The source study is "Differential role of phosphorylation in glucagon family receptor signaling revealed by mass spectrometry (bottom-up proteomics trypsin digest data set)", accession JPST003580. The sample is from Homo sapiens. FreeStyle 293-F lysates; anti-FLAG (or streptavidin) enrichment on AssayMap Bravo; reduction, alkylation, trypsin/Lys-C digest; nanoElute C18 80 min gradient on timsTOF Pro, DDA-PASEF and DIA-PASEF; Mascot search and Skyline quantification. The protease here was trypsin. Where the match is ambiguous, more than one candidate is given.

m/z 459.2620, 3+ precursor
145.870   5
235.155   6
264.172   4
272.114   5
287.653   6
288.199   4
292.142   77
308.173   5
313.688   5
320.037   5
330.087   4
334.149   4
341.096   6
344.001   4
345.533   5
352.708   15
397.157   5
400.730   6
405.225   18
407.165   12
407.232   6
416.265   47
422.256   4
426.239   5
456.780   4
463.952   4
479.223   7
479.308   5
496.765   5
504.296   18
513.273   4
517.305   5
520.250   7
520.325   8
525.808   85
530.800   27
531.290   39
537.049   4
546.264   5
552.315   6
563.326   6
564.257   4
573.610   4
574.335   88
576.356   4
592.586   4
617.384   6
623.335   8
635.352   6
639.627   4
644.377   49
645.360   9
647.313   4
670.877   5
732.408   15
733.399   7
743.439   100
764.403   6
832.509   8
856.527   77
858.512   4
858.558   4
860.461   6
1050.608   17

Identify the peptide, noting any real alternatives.
LDPH[Carbamidomethyl]LVLDQLR
Probability: 90%

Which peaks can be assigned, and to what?
y2 (288.199), PH[Carbamidomethyl] internal (292.142), H[Carbamidomethyl]L internal (308.173), y5-H2O++ (313.688), PH[Carbamidomethyl]L internal (405.225), DPH[Carbamidomethyl] internal (407.165), y3 (416.265), PH[Carbamidomethyl]LV internal (504.296), y4-H2O (513.273), b4 (520.250), H[Carbamidomethyl]LVL internal (520.325), y8++ (525.808), y4 (531.290), y9++ (574.335), y10-NH3++ (623.335), y5 (644.377), b6 (732.408), y6 (743.439), y7 (856.527), y8 (1050.608)

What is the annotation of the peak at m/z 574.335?
m/z 574.335 = y9++; the last 9 residues (PHLVLDQLR), charge 2+.

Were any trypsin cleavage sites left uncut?
No missed cleavages.